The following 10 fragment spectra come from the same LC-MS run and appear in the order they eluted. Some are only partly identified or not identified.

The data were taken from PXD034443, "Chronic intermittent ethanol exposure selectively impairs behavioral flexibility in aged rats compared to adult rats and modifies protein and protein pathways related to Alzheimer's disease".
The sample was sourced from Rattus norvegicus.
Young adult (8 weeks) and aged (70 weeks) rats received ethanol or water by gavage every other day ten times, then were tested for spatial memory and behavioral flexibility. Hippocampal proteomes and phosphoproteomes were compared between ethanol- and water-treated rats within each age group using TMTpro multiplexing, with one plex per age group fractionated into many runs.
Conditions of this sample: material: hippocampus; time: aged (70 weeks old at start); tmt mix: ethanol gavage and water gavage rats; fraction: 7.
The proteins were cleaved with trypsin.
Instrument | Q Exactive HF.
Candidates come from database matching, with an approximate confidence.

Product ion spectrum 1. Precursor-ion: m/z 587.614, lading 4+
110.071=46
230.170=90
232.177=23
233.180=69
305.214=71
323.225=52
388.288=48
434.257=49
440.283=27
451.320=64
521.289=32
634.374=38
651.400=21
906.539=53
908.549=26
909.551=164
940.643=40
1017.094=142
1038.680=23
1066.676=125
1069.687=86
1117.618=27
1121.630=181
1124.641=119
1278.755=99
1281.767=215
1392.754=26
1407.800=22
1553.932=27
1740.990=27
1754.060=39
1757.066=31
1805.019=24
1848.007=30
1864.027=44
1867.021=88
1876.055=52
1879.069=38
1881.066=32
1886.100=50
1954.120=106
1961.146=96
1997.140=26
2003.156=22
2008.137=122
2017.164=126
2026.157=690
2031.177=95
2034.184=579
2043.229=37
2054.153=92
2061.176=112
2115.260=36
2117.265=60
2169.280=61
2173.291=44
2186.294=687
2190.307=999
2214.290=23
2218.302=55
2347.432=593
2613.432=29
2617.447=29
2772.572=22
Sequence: [TMTpro]-ESLK[TMTpro]PDEGK[TMTpro]K[TMTpro] 0.90
Elemental formula: C80[13C]28H183N17[15N]8O30 | Calculated monoisotopic mass: 2346.4265 Da | Bonds covered: 7 of 9 | Observed mass: 2346.427 Da | Termini: one end was not made by the enzyme
Identified fragments: 451.320 -> y1, 940.643 -> y3, 1069.687 -> y4, 1281.767 -> y6, 434.257 -> b1, 521.289 -> b2, 634.374 -> b3, 1066.676 -> b4, 1278.755 -> b6, 1407.800 -> b7, 1038.680 -> a4, 2347.432 -> parent, 305.214 -> cleaved tag

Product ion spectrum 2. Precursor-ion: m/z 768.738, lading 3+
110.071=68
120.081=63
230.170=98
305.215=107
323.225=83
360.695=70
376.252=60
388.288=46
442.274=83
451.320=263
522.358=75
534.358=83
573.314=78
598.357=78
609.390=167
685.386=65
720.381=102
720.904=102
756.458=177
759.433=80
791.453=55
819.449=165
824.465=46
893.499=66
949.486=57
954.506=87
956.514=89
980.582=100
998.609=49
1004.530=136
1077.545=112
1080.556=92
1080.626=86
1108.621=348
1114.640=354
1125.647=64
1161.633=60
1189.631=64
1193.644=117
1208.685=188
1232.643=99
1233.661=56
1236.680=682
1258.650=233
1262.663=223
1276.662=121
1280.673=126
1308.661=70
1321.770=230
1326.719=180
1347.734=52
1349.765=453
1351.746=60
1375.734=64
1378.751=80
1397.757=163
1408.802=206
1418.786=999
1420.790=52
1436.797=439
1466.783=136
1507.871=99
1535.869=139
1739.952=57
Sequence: [TMTpro]-HMFVGQIDMDQVM[Oxidation]K[TMTpro] at M+1 0.60; something unlisted 0.40
Observed mass: 2303.192 Da (M+1 peak)
Identified fragments: 451.320 -> y1, 598.357 -> y2, 442.274 -> b1, 573.314 -> b2, 720.381 -> b3, 360.695 -> b3^2+, 819.449 -> b4, 1004.530 -> b6, 1232.643 -> b8, 534.358 -> y2-CH4SO, 791.453 -> a4, 110.071 -> H immonium, 120.081 -> F immonium, 305.215 -> cleaved tag

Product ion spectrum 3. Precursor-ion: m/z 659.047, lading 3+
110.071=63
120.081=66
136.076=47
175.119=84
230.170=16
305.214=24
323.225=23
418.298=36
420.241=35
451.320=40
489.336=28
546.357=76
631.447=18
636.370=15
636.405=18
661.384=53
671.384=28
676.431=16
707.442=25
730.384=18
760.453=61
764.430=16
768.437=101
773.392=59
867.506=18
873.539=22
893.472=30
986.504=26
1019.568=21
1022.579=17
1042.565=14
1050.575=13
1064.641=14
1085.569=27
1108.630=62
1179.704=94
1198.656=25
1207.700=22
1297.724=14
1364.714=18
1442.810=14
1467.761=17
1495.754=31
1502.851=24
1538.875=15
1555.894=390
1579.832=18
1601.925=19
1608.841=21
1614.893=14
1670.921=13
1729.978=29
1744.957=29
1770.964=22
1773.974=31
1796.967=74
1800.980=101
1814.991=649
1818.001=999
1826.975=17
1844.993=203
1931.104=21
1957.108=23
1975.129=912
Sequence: no peptide assigned
Observed mass: 1974.119 Da

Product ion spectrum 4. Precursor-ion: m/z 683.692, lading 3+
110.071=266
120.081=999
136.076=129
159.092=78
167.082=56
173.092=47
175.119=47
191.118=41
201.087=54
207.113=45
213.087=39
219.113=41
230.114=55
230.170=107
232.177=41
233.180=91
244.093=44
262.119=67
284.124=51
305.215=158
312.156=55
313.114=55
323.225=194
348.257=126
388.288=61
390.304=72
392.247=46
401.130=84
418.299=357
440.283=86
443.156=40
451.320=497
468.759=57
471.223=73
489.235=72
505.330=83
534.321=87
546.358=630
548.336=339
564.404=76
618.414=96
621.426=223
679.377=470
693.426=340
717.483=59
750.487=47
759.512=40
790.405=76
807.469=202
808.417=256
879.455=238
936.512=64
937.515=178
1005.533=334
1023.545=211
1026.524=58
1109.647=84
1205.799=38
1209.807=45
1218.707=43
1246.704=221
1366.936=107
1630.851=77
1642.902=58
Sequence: [TMTpro]-IQFNESFAEMN[Ammonia-loss]K[TMTpro] 0.75; something unlisted 0.25
Observed mass: 2048.054 Da
Identified fragments: 451.320 -> y1, 548.336 -> y2, 679.377 -> y3, 808.417 -> y4, 879.455 -> y5, 1026.524 -> y6, 418.299 -> b1, 546.358 -> b2, 693.426 -> b3, 807.469 -> b4, 936.512 -> b5, 1023.545 -> b6, 790.405 -> y4-H2O, 1005.533 -> b6-H2O, 390.304 -> a1, 173.092 -> internal AE-CO, 191.118 -> internal FA-CO, 201.087 -> internal AE, 219.113 -> internal FA, 244.093 -> internal NE, 262.119 -> internal FN, 120.081 -> F immonium, 305.215 -> cleaved tag

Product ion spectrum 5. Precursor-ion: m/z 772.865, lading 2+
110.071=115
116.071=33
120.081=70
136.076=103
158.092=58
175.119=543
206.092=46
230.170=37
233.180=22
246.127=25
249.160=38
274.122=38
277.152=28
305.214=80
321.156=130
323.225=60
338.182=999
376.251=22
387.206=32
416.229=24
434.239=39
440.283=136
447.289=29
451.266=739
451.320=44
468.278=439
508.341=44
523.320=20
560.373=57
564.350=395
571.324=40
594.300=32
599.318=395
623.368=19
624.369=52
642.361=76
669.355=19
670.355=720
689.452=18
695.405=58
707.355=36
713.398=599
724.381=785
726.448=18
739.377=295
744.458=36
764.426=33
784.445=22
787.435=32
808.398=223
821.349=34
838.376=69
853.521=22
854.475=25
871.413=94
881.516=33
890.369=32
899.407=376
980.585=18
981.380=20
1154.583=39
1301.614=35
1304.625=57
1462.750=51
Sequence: [TMTpro]-YMAC[Trioxidation]C[Carbamidomethyl]LLYR 0.90
Elemental formula: C60[13C]7H106N14[15N]2O19S3 | Calculated monoisotopic mass: 1543.7158 Da | Bonds covered: 8 of 8 | Observed mass: 1543.715 Da
Identified fragments: 175.119 -> y1, 338.182 -> y2, 451.266 -> y3, 564.350 -> y4, 724.381 -> y5, 468.278 -> b1, 599.318 -> b2, 670.355 -> b3, 821.349 -> b4, 981.380 -> b5, 158.092 -> y1-NH3, 321.156 -> y2-NH3, 434.239 -> y3-NH3, 707.355 -> y5-NH3, 440.283 -> a1, 571.324 -> a2, 642.361 -> a3, 246.127 -> internal C[Carbamidomethyl]L-CO, 274.122 -> internal C[Carbamidomethyl]L, 387.206 -> internal C[Carbamidomethyl]LL, 136.076 -> Y immonium, 305.214 -> cleaved tag

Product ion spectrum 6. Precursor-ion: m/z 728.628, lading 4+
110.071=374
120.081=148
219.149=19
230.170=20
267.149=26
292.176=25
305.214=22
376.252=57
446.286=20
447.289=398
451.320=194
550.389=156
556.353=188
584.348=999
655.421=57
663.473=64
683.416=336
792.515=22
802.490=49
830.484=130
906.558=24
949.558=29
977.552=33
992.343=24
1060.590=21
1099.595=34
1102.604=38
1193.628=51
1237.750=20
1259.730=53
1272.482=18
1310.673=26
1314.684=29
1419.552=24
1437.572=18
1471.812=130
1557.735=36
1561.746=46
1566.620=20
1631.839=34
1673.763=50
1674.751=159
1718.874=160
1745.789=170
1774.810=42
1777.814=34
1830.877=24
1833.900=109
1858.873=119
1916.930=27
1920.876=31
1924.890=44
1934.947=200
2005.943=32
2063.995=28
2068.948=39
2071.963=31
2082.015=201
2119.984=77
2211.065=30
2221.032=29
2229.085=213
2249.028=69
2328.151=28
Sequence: [TMTpro]-AAHVFFTDSC[Carbamidomethyl]PDALFNELVK[TMTpro] with a sodium ion in place of a proton (+21.982 Da) (unlocalised) 0.90
Observed mass: 2910.483 Da
Identified fragments: 451.320 -> y1, 550.389 -> y2, 663.473 -> y3, 792.515 -> y4, 906.558 -> y5, 1237.750 -> y8, 1471.812 -> y10, 1631.839 -> y11, 1718.874 -> y12, 1833.900 -> y13, 1934.947 -> y14, 2082.015 -> y15, 2229.085 -> y16, 2328.151 -> y17, 376.252 -> b1, 447.289 -> b2, 584.348 -> b3, 683.416 -> b4, 830.484 -> b5, 977.552 -> b6, 1193.628 -> b8, 1674.751 -> b12, 1745.789 -> b13, 1858.873 -> b14, 2005.943 -> b15, 2119.984 -> b16, 2249.028 -> b17, 1916.930 -> y14-H2O, 2063.995 -> y15-H2O, 2211.065 -> y16-H2O, 1060.590 -> b7-H2O, 556.353 -> a3, 655.421 -> a4, 802.490 -> a5, 949.558 -> a6, 1830.877 -> a14, 2221.032 -> a17, 110.071 -> H immonium, 120.081 -> F immonium, 305.214 -> cleaved tag

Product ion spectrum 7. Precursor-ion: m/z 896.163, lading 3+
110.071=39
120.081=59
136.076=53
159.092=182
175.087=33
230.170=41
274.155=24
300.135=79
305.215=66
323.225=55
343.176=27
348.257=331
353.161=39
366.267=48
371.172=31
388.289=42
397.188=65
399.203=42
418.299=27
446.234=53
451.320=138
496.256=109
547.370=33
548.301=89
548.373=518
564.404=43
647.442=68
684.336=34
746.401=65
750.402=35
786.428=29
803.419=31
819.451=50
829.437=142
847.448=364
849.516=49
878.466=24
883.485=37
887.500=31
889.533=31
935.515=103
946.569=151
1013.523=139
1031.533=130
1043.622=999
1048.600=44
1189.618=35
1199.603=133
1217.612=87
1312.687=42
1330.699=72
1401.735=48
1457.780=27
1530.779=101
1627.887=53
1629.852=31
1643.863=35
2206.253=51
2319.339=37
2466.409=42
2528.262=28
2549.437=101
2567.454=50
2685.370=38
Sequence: [TMTpro]-NEPTTPSWLAEIPPW[Oxidation]VPK[TMTpro] 0.75; something unlisted 0.25
Observed mass: 2685.467 Da
Identified fragments: 451.320 -> y1, 548.373 -> y2, 647.442 -> y3, 849.516 -> y4, 946.569 -> y5, 1043.622 -> y6, 548.301 -> b2, 746.401 -> b4, 847.448 -> b5, 1031.533 -> b7, 1217.612 -> b8, 1330.699 -> b9, 1401.735 -> b10, 1530.779 -> b11, 1643.863 -> b12, 829.437 -> b5-H2O, 1013.523 -> b7-H2O, 1199.603 -> b8-H2O, 1312.687 -> b9-H2O, 819.451 -> a5, 1189.618 -> a8, 300.135 -> internal PW[Oxidation], 353.161 -> internal PSW-H2O, 371.172 -> internal PSW, 397.188 -> internal PPW[Oxidation], 399.203 -> internal PW[Oxidation]V, 496.256 -> internal PPW[Oxidation]V, 684.336 -> internal PSWLAE, 159.092 -> W immonium, 305.215 -> cleaved tag

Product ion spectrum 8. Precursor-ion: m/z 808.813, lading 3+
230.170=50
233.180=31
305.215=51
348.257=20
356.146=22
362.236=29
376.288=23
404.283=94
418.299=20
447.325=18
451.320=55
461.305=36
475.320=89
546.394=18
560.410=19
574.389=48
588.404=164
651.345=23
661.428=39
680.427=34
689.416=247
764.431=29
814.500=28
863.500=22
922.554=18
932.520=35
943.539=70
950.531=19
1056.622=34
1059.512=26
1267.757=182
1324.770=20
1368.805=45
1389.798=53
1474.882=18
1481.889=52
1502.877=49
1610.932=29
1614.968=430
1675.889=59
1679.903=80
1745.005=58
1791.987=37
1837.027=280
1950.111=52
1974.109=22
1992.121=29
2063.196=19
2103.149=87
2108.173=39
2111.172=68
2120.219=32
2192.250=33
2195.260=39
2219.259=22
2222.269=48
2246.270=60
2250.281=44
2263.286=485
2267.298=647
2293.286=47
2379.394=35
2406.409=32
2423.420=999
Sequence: no peptide assigned
Observed mass: 2423.417 Da

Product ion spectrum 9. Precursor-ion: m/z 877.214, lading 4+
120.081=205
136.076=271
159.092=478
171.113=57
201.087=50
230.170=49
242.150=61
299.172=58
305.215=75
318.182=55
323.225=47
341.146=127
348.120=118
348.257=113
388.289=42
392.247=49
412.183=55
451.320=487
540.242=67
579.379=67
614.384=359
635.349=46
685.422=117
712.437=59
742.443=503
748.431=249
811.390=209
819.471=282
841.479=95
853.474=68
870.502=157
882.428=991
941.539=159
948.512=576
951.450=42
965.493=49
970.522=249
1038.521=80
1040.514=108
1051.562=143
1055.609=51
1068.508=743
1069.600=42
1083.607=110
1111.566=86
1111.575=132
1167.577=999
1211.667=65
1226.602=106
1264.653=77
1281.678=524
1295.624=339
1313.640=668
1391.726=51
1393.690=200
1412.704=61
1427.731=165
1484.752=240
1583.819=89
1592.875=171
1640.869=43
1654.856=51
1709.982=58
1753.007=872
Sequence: [TMTpro]-DNYNAWVFIGVAAAELGQPDQAQGAYK[TMTpro] at M+1 0.90
Elemental formula: C147[13C]14H240N36[15N]4O47 | Calculated monoisotopic mass: 3503.7971 Da | Bonds covered: 16 of 26 | Observed mass: 3504.827 Da (M+1 peak)
Identified fragments: 451.320 -> y1, 614.384 -> y2, 685.422 -> y3, 742.443 -> y4, 870.502 -> y5, 941.539 -> y6, 1069.600 -> y7, 1281.678 -> y9, 811.390 -> b4, 882.428 -> b5, 1068.508 -> b6, 1167.577 -> b7, 1427.731 -> b9, 1484.752 -> b10, 1583.819 -> b11, 1654.856 -> b12, 853.474 -> y5-NH3, 1264.653 -> y9-NH3, 1391.726 -> y10-H2O, 392.247 -> a1, 1040.514 -> a6, 171.113 -> internal IG, 201.087 -> internal AE, 242.150 -> internal VAA, 299.172 -> internal LGQ, 318.182 -> internal FIG, 341.146 -> internal QPD, 412.183 -> internal PDQA, 540.242 -> internal PDQAQ, 120.081 -> F immonium, 136.076 -> Y immonium, 159.092 -> W immonium, 305.215 -> cleaved tag

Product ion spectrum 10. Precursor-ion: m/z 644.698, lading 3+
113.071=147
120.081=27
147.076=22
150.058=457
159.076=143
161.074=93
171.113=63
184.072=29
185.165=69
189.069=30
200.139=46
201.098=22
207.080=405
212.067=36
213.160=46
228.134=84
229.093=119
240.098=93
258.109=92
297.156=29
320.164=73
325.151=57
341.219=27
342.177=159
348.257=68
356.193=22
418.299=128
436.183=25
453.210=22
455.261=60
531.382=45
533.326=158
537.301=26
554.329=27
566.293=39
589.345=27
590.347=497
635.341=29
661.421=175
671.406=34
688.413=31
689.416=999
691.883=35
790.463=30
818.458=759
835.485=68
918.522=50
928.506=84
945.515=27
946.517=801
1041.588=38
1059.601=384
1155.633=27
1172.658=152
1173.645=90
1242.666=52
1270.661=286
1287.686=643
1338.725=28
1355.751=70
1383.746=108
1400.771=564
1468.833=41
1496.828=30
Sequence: [TMTpro]-IDGVEQLNNILVIGM 0.99
Elemental formula: C79[13C]7H147N19[15N]2O26S | Calculated monoisotopic mass: 1931.0722 Da | Bonds covered: 13 of 14 | Observed mass: 1931.072 Da | Termini: one end was not made by the enzyme
Identified fragments: 150.058 -> y1, 207.080 -> y2, 320.164 -> y3, 418.299 -> b1, 533.326 -> b2, 590.347 -> b3, 689.416 -> b4, 818.458 -> b5, 946.517 -> b6, 1059.601 -> b7, 1173.645 -> b8, 1287.686 -> b9, 1400.771 -> b10, 189.069 -> y2-H2O, 671.406 -> b4-H2O, 928.506 -> b6-H2O, 1041.588 -> b7-H2O, 1155.633 -> b8-H2O, 1270.661 -> b9-NH3, 1383.746 -> b10-NH3, 1496.828 -> b11-NH3, 661.421 -> a4, 790.463 -> a5, 918.522 -> a6, 171.113 -> internal IG, 185.165 -> internal LV-CO, 200.139 -> internal LN-CO, 201.098 -> internal NN-CO, 213.160 -> internal LV, 228.134 -> internal LN, 229.093 -> internal NN, 240.098 -> internal EQ-H2O, 258.109 -> internal EQ, 341.219 -> internal NIL, 342.177 -> internal LNN, 356.193 -> internal QLN, 455.261 -> internal LNNI